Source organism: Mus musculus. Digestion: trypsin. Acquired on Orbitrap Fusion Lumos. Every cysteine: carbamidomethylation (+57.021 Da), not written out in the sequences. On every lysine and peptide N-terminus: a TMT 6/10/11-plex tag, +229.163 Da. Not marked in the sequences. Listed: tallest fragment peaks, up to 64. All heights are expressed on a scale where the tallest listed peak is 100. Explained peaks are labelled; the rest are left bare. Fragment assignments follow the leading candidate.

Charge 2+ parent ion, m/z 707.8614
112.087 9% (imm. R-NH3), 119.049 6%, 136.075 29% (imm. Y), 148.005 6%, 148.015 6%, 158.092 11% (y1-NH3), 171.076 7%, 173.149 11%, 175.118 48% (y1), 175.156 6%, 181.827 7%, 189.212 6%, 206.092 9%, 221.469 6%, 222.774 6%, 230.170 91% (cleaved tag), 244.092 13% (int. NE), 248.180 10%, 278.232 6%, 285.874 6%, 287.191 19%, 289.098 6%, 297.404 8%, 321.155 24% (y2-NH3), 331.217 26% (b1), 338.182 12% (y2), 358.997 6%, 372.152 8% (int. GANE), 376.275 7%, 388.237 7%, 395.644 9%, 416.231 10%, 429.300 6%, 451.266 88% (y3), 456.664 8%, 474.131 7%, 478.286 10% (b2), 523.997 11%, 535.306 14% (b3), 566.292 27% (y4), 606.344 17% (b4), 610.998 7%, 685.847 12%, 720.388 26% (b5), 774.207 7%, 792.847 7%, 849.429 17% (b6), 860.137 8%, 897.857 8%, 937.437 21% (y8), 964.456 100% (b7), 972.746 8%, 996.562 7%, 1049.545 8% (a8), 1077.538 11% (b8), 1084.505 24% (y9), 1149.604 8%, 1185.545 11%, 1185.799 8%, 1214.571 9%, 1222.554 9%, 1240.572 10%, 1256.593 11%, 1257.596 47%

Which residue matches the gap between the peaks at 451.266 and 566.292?
gap=115.026; residue=aspartate (D); residue mass=115.027

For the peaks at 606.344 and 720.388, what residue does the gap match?
Peak-to-peak difference 114.044; matches asparagine (N), residue mass 114.043.

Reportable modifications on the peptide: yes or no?
No.

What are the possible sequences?
TFGANEDIYR, probability 99%

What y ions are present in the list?
y1, y2, y3, y4, y8 and y9.

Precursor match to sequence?
The mass error is -0.6 ppm, as the calculated m/z is 707.8618.

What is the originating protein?
FRY like transcription coactivator (Fryl, F8VQ05), residues 2806 to 2815.

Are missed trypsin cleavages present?
No missed sites.